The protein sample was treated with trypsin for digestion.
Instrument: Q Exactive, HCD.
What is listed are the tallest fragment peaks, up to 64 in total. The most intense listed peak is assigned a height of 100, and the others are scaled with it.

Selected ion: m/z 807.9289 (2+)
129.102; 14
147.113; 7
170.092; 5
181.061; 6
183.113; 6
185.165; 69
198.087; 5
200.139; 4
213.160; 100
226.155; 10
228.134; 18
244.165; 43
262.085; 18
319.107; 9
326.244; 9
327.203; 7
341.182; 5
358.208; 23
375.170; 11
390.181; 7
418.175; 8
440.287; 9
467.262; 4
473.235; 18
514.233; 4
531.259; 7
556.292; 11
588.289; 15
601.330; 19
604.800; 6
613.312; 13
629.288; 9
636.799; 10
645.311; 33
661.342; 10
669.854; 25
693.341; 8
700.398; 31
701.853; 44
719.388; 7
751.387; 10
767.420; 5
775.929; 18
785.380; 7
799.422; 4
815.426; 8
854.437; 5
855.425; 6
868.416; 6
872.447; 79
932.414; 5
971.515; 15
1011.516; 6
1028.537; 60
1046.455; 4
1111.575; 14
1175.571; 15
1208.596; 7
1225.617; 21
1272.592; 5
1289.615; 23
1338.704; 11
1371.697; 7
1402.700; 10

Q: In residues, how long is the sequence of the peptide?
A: 15 residues in total.

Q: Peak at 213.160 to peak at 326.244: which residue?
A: The residue mass of leucine or isoleucine (L/I) is 113.084, which matches the gap of 113.084.

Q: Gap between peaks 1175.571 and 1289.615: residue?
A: The observed gap, 114.044, agrees with the residue mass of asparagine (N), 114.043.

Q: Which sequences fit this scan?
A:
1) IVLNM(ox)GVGDVKDNPK (almost certain, 99%)

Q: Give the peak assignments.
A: y1 = 147.113, y2 = 244.165, y3 = 358.208, y4 = 473.235, y5 = 601.330, y6 = 700.398, y7 = 815.426, y8 = 872.447, y9 = 971.515, y10 = 1028.537, y11 = 1175.571, y11^2 = 588.289, y12 = 1289.615, y12^2 = 645.311, y13 = 1402.700, y13^2 = 701.853, y14^2 = 751.387, b2 = 213.160, b3 = 326.244, b4 = 440.287, b13 = 1371.697, y1-18 = 129.102, y2-18 = 226.155, y3-17 = 341.182, y8-18 = 854.437, y8-17 = 855.425, y10-17 = 1011.516, y11-64 = 1111.575, y11-64^2 = 556.292, y12-64 = 1225.617, y12-17 = 1272.592, y12-64^2 = 613.312, y12-17^2 = 636.799, y13-64 = 1338.704, y13-64^2 = 669.854, y13-17^2 = 693.341, y14-64^2 = 719.388, a2 = 185.165, parent-64^2 = 775.929, parent-17^2 = 799.422, int. LN-28 = 200.139, int. LN = 228.134, int. NM(ox) = 262.085, int. NM(ox)G = 319.107, int. VLN = 327.203, int. LNM(ox) = 375.170, int. NM(ox)GV = 418.175

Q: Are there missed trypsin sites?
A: 1, C-terminal to K11.

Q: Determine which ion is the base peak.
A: m/z 213.160 is assigned as b2, that is, the first 2 residues (IV), charge 1+.

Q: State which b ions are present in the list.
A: b2, b3, b4 and b13.